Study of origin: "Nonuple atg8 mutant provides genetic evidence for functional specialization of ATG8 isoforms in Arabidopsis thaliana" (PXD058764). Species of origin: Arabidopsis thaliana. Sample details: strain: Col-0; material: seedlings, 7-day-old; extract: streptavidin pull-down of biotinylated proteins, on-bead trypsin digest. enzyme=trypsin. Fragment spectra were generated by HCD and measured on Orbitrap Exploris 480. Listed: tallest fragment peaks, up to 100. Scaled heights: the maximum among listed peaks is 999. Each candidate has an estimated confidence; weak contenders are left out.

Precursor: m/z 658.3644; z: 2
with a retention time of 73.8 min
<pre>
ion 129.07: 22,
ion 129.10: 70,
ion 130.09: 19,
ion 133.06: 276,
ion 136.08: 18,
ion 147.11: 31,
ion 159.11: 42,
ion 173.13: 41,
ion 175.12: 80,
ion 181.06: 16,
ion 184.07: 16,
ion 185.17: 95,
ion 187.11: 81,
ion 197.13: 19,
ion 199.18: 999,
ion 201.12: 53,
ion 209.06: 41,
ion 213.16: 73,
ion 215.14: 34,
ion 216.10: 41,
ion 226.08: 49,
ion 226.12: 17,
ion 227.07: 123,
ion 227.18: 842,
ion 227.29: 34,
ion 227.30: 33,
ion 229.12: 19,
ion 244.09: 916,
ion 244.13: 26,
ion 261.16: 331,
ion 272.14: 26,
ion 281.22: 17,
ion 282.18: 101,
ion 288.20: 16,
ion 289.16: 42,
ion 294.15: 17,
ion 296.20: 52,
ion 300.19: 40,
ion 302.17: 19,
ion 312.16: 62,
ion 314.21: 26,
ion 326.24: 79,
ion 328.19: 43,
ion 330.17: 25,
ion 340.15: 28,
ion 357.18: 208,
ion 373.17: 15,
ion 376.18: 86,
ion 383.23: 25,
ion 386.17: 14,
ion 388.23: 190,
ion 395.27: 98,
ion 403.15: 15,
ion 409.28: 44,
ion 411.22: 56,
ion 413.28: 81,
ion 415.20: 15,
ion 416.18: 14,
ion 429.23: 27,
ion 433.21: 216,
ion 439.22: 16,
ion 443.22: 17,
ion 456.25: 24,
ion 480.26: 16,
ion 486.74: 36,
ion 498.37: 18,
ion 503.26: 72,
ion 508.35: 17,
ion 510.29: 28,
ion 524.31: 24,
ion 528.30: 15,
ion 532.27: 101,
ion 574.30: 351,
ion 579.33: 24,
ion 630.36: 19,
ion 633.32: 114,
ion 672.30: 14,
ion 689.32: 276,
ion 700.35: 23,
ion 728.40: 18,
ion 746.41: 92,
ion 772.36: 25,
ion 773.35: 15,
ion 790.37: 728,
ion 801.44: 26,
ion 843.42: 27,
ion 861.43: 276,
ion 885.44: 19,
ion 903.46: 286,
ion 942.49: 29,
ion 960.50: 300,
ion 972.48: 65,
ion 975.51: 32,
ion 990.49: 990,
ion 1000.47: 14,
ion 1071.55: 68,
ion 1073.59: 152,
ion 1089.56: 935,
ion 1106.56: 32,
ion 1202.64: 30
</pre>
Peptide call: LIVSLTDADVNR
Estimated probability: 0.99
Modifications: none
Formula: C56H98N16O20
Calculated mass: 1314.7143 Da
Precursor error: -0.1 ppm
Share of listed intensity explained: 61%
Bonds covered: 11 of 11
Residues whose order the peaks leave open: none
Fragment assignments:
y1: 175.12
y2: 289.16
y3: 388.23
y4: 503.26
y5: 574.30
y6: 689.32
y7: 790.37
y8: 903.46
y9: 990.49
y10: 1089.56
y11: 1202.64
b2: 227.18
b3: 326.24
b4: 413.28
y2-NH3: 272.14
y6-NH3: 672.30
y7-H2O: 772.36
y7-NH3: 773.35
y8-H2O: 885.44
y8-H2O^2: 443.22
y9-H2O: 972.48
y9-H2O^2: 486.74
y10-H2O: 1071.55
b4-H2O: 395.27
b5-H2O: 508.35
a2: 199.18
int(VS-CO): 159.11
int(SL-CO): 173.13
int(IV-CO): 185.17
int(VS): 187.11
int(LT-H2O): 197.13
int(SL): 201.12
int(IV): 213.16
int(LT): 215.14
int(IVS-H2O): 282.18
int(IVS): 300.19
int(SLT): 302.17
int(LTD-H2O): 312.16
int(LTD): 330.17
int(TDAD): 403.15